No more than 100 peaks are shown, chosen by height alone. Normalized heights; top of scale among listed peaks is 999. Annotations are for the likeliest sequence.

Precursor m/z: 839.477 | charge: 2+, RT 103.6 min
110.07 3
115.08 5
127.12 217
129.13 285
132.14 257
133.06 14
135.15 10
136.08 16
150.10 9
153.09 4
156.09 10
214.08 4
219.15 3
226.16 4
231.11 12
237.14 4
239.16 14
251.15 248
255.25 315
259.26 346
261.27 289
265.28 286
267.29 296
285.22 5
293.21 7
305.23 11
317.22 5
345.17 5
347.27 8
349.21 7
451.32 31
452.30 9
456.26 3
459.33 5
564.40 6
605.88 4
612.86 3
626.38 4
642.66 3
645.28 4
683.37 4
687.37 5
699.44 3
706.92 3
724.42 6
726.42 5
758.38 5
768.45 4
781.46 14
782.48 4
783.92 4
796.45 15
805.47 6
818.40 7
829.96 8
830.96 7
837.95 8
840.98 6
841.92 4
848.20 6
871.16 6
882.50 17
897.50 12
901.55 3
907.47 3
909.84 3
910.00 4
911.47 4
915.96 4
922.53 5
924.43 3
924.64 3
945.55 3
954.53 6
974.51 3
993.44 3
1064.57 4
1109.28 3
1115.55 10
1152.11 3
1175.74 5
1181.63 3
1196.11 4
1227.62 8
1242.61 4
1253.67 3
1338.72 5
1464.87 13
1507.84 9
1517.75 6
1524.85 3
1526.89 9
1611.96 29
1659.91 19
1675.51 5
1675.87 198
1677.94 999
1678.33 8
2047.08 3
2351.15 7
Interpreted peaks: {"451.32": "y1", "564.40": "y2", "724.42": "y3", "781.46": "y4", "882.50": "y5", "683.37": "b4", "796.45": "b5", "897.50": "b6", "954.53": "b7", "1227.62": "b9", "1677.94": "parent", "127.12": "reporter", "129.13": "reporter", "132.14": "reporter", "135.15": "reporter"}
Putative peptide: (+304.21)-FSSGITGC(+57.02)IK(+304.21)
ID confidence: 90%
Alternative assignments: none
Modifications: a TMTpro tag on the N-terminus, carbamidomethylation on C8 and a TMTpro tag on K10; Calculated monoisotopic mass: 1676.9417 Da; Cleavages seen: 6 of 9; Protein match: Basement membrane-specific heparan sulfate proteoglycan core protein (Hspg2, A0A8C2N3A8); Protein positions: 4345-4354; Protein's organism: Cricetulus griseus; Residues the ladder does not order: F1-G4

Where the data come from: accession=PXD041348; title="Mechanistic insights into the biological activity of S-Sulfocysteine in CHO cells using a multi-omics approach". The biological source of the sample is Cricetulus griseus. The sample: run type: fraction series; strain: CHO-K1 GS; material: cells; extract: tryptic peptides, high pH reversed-phase fraction; fraction: fraction 4. The proteins underwent trypsin digestion. The measurements were made on timsTOF Pro.